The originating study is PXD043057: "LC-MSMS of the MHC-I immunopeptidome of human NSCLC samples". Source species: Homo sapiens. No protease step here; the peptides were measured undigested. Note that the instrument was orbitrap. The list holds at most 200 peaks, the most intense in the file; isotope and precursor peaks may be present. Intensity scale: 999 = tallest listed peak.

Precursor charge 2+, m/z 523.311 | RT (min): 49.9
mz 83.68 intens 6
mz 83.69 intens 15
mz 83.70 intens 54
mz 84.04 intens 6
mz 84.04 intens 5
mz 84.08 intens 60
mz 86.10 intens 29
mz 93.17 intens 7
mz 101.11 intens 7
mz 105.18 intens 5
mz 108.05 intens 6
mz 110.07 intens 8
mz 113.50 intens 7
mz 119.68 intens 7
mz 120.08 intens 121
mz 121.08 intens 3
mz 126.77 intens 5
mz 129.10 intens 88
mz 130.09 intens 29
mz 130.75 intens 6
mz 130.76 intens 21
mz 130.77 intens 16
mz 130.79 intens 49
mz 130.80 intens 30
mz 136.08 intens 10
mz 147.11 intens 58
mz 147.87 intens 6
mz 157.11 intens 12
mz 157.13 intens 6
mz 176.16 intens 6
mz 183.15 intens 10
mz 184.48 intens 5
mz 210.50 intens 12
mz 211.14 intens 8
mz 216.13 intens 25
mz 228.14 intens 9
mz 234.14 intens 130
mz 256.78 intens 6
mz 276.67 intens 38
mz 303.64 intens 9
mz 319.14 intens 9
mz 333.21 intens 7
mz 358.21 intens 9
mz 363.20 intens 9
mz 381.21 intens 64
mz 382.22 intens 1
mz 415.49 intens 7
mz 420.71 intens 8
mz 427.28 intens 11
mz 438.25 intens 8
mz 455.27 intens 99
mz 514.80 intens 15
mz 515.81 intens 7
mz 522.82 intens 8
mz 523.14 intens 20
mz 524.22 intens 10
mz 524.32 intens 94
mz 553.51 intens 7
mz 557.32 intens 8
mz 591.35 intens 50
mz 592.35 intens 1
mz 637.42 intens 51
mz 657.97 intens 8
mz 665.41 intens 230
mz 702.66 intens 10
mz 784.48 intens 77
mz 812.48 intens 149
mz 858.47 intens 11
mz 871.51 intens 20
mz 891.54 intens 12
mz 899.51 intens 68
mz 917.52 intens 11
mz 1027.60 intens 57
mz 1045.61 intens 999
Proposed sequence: RQAVPLFSK
Confidence in the match: 0.99
Other possibilities: none found
Mods: none; Chemical formula: C48H80N14O12; Share of listed intensity explained: 80%; Order not shown by the fragments: R1-V4
Identified fragments: y1 147.11; y2 234.14; y3 381.21; y5 591.35; b4 455.27; b4^2 228.14; b5^2 276.67; b6 665.41; b6^2 333.21; b7 812.48; b8 899.51; y1-18 129.10; y1-17 130.09; y2-18 216.13; y3-18 363.20; b4-17 438.25; a4 427.28; a6 637.42; a7 784.48; a8 871.51; precursor 1045.61; int PL-28 183.15; int PL 211.14; int PLF 358.21; immonium Q-17 84.04; immonium K-17 84.08; immonium L/I 86.10; immonium K 101.11; immonium F 120.08; immonium F 13C 121.08; y3 13C 382.22; y5 13C 592.35